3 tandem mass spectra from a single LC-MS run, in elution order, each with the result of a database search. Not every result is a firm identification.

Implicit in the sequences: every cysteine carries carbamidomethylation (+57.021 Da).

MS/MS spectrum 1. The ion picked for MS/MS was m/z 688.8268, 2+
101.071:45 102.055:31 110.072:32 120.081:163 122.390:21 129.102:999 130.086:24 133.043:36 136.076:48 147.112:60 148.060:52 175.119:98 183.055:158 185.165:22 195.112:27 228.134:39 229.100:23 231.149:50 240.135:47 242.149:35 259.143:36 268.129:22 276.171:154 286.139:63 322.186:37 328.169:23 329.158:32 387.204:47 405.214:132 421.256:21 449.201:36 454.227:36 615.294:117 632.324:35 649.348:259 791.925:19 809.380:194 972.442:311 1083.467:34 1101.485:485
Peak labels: {"imm. E": 102.055, "imm. F": 120.081, "imm. C(cam)": 133.043, "imm. Y": 136.076, "y1": 175.119, "internal PM": 229.100, "b2-NH3": 259.143, "b2": 276.171, "y2": 322.186, "internal PMV": 328.169, "b3-H2O": 387.204, "b3": 405.214, "y3": 421.256, "y9^2": 615.294, "y5-NH3": 632.324, "y5": 649.348, "y6": 809.380, "y7": 972.442, "y8-H2O": 1083.467, "y8": 1101.485}
Suggested sequence: FKEYCPMVFR
Reliability: confident
Theoretical neutral mass: 1375.6417 Da

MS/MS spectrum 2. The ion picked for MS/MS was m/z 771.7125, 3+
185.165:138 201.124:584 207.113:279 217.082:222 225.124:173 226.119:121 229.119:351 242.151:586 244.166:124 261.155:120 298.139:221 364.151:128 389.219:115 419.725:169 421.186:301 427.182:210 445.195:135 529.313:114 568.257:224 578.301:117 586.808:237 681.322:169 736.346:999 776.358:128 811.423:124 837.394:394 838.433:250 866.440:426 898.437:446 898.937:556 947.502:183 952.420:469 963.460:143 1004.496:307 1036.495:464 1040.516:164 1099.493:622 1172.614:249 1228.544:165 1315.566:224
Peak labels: {"b2-NH3": 225.124, "b2": 242.151, "b3": 389.219, "y16-CH4SO^2": 866.440, "y16^2": 898.437, "y16^2 13C": 898.937, "y18-CH4SO^2": 1004.496, "y18^2": 1036.495}
Suggested sequence: LQFEPAGRPESPGDYYLM[+15.9949]VK
Reliability: possible

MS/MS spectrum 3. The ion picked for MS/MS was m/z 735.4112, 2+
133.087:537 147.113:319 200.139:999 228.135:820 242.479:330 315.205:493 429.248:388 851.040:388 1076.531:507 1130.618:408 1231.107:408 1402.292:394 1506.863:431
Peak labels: {"y1": 147.113, "a2": 200.139, "b2": 228.135, "y3": 315.205, "y4": 429.248}
Suggested sequence: NLINQMLTINPAK
Reliability: probable
Theoretical neutral mass: 1468.8072 Da

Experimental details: The biological material was derived from Mus musculus. Streptavidin bead pull-down of biotinylated proteins from TurboID-MFN2 expressing cells; LC-MS/MS on Q Exactive. The digesting enzyme was trypsin. MS instrument: Q Exactive | fragmentation: HCD.